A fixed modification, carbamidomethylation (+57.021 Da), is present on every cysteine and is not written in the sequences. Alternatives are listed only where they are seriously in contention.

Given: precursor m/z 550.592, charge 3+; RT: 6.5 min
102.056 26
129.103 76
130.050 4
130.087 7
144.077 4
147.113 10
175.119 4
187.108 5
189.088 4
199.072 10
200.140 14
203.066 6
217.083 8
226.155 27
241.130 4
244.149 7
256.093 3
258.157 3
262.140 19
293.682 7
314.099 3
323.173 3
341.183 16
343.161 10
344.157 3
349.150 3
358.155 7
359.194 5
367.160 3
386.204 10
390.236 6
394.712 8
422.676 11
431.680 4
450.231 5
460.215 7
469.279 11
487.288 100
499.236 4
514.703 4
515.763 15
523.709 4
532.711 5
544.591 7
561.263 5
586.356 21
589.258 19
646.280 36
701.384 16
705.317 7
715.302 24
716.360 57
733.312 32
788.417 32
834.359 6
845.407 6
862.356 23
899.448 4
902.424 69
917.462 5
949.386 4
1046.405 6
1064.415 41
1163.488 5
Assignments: 487.29: y4 | 129.10: y1-H2O | 1064.42: b10 | 646.28: b6 | 733.31: b7 | 788.42: y7 | 226.16: internal PK | 102.06: immonium E | 715.30: b7-H2O | 862.36: b8 | 586.36: y5 | 262.14: y2 | 589.26: b5 | 701.38: y6 | 341.18: internal PKD | 422.68: b8-H2O²⁺ | 469.28: y4-H2O | 147.11: y1 | 199.07: internal SE-H2O | 394.71: y7²⁺ | 217.08: internal SE | 244.15: y4²⁺ | 358.16: b7-H2O²⁺ | 130.09: y1-NH3 | 460.22: b4 | 293.68: y5²⁺ | 544.59: precursor-H2O³⁺ | 705.32: a7 | 834.36: a8 | 390.24: y3 | 1046.41: b10-H2O | 203.07: internal DS | 1163.49: b11 | 917.46: y8 | 450.23: y8-H2O²⁺ | 532.71: b10²⁺ | 561.26: a5 | 187.11: y3-NH3²⁺ | 241.13: b2-NH3 | 899.45: y8-H2O | 189.09: internal SE-CO | 523.71: b10-H2O²⁺ | 949.39: b9 | 431.68: b8²⁺ | 367.16: b7²⁺ | 258.16: b2
Proposed sequence: TRDSEGSESDVPKDK (0.99)
Modified residues: none; Matched intensity: 76%; Cleavages seen: 12 of 14; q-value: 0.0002; From protein: Osmiophilic body protein G377 (PF3D7_1250100, Q8I4T3); Protein positions: 1059-1073; Taxon: Plasmodium falciparum
Probably co-isolated: AKGEPEESVR, charge 2, m/z 551.28; its peaks: 175.12: y1 | 200.14: b2 | 386.20: b4 | 716.36: y6 | 845.41: y7 | 902.42: y8

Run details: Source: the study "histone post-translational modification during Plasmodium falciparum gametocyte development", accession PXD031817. Source species: Plasmodium falciparum 3D7. The sample: strain: 3D7; material: gametocytes; extract: acid-extracted histones, in-gel digest. Digest: trypsin. MS used: Q Exactive Plus.